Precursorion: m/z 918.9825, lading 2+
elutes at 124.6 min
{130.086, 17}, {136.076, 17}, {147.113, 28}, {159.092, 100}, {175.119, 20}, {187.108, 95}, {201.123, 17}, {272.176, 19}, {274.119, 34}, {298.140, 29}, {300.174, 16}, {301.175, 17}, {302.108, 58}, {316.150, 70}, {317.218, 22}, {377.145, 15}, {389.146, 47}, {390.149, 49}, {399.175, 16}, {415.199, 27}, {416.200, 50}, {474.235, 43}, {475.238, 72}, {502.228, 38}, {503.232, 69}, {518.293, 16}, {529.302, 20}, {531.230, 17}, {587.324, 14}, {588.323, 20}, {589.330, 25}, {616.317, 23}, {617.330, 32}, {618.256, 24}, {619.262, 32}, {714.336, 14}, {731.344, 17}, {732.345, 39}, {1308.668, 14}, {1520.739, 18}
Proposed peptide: FDNLYGIRESLPDGIK
Confidence: highly likely
Modifications: none
Precursor error: +4.7 ppm
Share of listed intensity explained: 12%
Bonds covered: 4 of 15
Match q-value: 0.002
Protein match: Adenosylhomocysteinase (ahcy-1, P27604)
Position in protein: 191-206
Organism: Caenorhabditis elegans
Neutral mass: 1835.950 Da
Order taken from the database: F1-N3, L4-L11, P12-D13, G14-I15
Fragment annotation:
{130.086, 17} <y1-NH3>, {136.076, 17} <Imm-Y>, {147.113, 28} <y1>, {159.092, 100} <?>, {175.119, 20} <?>, {187.108, 95} <?>, {201.123, 17} <?>, {272.176, 19} <?>, {274.119, 34} <?>, {298.140, 29} <?>, {300.174, 16} <?>, {301.175, 17} <?>, {302.108, 58} <?>, {316.150, 70} <?>, {317.218, 22} <y3>, {377.145, 15} <b3>, {389.146, 47} <?>, {390.149, 49} <?>, {399.175, 16} <?>, {415.199, 27} <?>, {416.200, 50} <?>, {474.235, 43} <?>, {475.238, 72} <?>, {502.228, 38} <?>, {503.232, 69} <?>, {518.293, 16} <?>, {529.302, 20} <y5>, {531.230, 17} <?>, {587.324, 14} <?>, {588.323, 20} <?>, {589.330, 25} <?>, {616.317, 23} <?>, {617.330, 32} <?>, {618.256, 24} <?>, {619.262, 32} <?>, {714.336, 14} <?>, {731.344, 17} <?>, {732.345, 39} <?>, {1308.668, 14} <b11>, {1520.739, 18} <b13>

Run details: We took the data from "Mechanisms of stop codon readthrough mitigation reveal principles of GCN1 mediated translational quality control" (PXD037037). The study's record names Caenorhabditis elegans and Homo sapiens. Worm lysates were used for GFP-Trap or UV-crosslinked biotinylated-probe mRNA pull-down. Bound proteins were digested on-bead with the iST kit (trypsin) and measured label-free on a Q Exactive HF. Cleavage enzyme: trypsin. MS2 spectra: HCD, acquired on Q Exactive HF.